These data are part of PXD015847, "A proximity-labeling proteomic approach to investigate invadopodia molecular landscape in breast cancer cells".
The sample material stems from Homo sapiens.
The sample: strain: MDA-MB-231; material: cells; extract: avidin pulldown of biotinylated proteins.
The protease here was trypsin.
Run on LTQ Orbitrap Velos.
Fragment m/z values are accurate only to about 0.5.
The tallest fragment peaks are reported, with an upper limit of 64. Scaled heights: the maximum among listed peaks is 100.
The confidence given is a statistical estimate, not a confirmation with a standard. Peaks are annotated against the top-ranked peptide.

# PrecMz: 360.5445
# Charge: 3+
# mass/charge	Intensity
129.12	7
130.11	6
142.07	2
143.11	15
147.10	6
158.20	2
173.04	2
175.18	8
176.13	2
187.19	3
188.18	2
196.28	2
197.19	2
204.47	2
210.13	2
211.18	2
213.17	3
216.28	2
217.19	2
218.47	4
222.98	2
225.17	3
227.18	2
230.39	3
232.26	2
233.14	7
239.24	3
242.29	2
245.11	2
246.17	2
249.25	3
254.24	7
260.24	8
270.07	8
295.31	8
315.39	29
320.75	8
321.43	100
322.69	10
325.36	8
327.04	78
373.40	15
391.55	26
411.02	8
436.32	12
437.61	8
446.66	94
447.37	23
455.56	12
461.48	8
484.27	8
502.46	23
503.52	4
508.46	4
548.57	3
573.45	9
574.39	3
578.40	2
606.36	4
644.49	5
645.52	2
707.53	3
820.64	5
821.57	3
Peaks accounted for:
147.10,y1
260.24,y2
373.40,y3
502.46,y4
573.45,y5
644.49,y6
322.69,y6++
391.55,y7++
455.56,y8++
436.32,b3
254.24,b4++
578.40,b5
707.53,b6
820.64,b7
411.02,b7++
242.29,y2-H2O
143.11,a1
503.52,y4 isotope
574.39,y5 isotope
645.52,y6 isotope
821.57,b7 isotope
Proposed peptide: (cam)-LQHAAELIK
Confidence: 0.80
Neutral mass: 1078.612 Da